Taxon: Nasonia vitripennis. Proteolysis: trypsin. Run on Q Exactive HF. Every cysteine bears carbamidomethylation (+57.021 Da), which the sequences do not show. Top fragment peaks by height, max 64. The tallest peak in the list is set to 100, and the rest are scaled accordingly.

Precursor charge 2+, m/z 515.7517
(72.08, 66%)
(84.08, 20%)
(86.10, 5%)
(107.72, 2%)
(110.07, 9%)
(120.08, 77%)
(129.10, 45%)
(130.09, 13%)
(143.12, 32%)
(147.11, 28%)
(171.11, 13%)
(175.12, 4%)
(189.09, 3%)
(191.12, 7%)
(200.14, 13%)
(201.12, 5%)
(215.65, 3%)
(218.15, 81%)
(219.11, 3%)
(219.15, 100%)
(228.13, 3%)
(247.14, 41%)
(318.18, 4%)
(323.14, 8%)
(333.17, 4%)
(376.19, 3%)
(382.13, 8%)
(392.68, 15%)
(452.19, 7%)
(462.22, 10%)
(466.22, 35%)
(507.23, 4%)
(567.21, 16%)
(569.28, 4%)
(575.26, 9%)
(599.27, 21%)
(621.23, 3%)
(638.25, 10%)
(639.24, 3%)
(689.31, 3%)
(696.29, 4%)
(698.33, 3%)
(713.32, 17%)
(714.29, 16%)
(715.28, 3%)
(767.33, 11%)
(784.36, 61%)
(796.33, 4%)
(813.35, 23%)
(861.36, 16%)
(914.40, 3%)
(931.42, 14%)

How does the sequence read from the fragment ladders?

The 2+ precursor at m/z 515.7517 corresponds to a neutral mass of 1029.489 Da.

Starting from water plus a proton (19.018), the y series reads from the C-terminus:
y1 147.11: +128.09 = K
y2 218.15: +71.04 = A
y3 333.17: +115.02 = D
y4 462.22: +129.05 = E
y5 599.27: +137.05 = H
y6 713.32: +114.05 = N
y7 784.36: +71.04 = A
y8 931.42: +147.06 = F
From: last y ion; to: whole peptide (MH+); difference: 99.08 = V

With a proton (1.007) as the starting point, the b ladder from the N-terminus reads:
b2 247.14: +246.13 = maybe F + V; order not shown
b3 318.18: +71.04 = A
b5 569.28: +251.10 = maybe H + N; order not shown
b6 698.33: +129.05 = E
b7 813.35: +115.02 = D
From the final b ion to the full peptide (MH+, water subtracted): 199.14 = maybe A + K; order not shown

Match = VFANHEDAK, mass (calc.) = 1029.488 Da.

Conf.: 99%
Peak labels: 147.11 = y1 +K, 218.15 = y2 +A, 333.17 = y3 +D, 462.22 = y4 +E, 599.27 = y5 +H, 713.32 = y6 +N, 784.36 = y7 +A, 392.68 = y7 2+, 931.42 = y8 +F, 466.22 = y8 2+, 247.14 = b2 +VF, 318.18 = b3 +A, 569.28 = b5 +NH, 698.33 = b6 +E, 813.35 = b7 +D, 129.10 = y1-H2O, 130.09 = y1-NH3, 200.14 = y2-H2O, 201.12 = y2-NH3, 696.29 = y6-NH3, 767.33 = y7-NH3, 914.40 = y8-NH3, 796.33 = b7-NH3, 219.15 = a2, 507.23 = parent-NH3 2+, 191.12 = internal FA-CO, 219.11 = internal FA, 323.14 = internal ANH, 382.13 = internal HED, 452.19 = internal ANHE, 72.08 = imm V, 84.08 = imm K-NH3, 110.07 = imm H, 120.08 = imm F